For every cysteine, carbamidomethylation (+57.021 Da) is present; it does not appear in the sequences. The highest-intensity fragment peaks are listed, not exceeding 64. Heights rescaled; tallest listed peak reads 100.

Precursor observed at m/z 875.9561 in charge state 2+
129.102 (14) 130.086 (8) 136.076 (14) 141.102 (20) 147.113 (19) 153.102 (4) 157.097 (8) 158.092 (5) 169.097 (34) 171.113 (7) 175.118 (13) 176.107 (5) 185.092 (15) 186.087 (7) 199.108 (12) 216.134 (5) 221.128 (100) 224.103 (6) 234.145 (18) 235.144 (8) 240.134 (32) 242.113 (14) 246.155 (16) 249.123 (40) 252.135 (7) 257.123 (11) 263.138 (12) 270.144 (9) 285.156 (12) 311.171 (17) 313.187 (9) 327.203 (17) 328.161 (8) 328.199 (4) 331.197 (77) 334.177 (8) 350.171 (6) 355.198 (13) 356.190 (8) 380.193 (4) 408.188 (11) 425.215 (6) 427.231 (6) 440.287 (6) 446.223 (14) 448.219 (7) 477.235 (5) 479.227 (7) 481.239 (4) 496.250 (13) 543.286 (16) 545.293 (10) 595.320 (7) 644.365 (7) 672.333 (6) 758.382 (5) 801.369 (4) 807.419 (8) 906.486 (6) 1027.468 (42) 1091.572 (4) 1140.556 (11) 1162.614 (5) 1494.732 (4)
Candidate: TFTPAAANAVYVVDPSK [99%]
Modifications: none; Theoretical neutral mass: 1749.8938 Da; Backbone bonds with an ion: 12 of 16; Neutral mass: 1749.898 Da
What each peak is:
| m/z | ion |
|---|---|
| 147.11 | y1 |
| 234.15 | y2 |
| 331.20 | y3 |
| 446.22 | y4 |
| 545.29 | y5 |
| 644.37 | y6 |
| 807.42 | y7 |
| 906.49 | y8 |
| 1091.57 | y10 |
| 1162.61 | y11 |
| 249.12 | b2 |
| 350.17 | b3 |
| 129.10 | y1-18 |
| 130.09 | y1-17 |
| 216.13 | y2-18 |
| 313.19 | y3-18 |
| 221.13 | a2 |
| 141.10 | internal-PA-28 |
| 157.10 | internal-PS-28 |
| 158.09 | internal-AN-28 |
| 169.10 | internal-PA |
| 171.11 | internal-AV |
| 185.09 | internal-PS |
| 186.09 | internal-AN |
| 199.11 | internal-TP |
| 235.14 | internal-VY-28 |
| 240.13 | internal-PAA |
| 252.14 | internal-TPA-18 |
| 257.12 | internal-AAN |
| 263.14 | internal-VY |
| 270.14 | internal-TPA |
| 285.16 | internal-NAV |
| 311.17 | internal-PAAA |
| 328.16 | internal-AAAN |
| 334.18 | internal-AVY |
| 356.19 | internal-ANAV |
| 425.22 | internal-PAAAN |
| 448.22 | internal-NAVY |
| 477.24 | internal-YVVD |
| 496.25 | internal-PAAANA |
| 136.08 | immonium Y |

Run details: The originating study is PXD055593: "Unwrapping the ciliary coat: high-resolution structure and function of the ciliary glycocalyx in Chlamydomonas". The sample analysed here came from Chlamydomonas reinhardtii. Recorded for this sample: strain: M32; genotype: wild type; material: isolated cilia. The protease here was trypsin. Mass spectrometer: Q Exactive HF. Fragmentation method: HCD.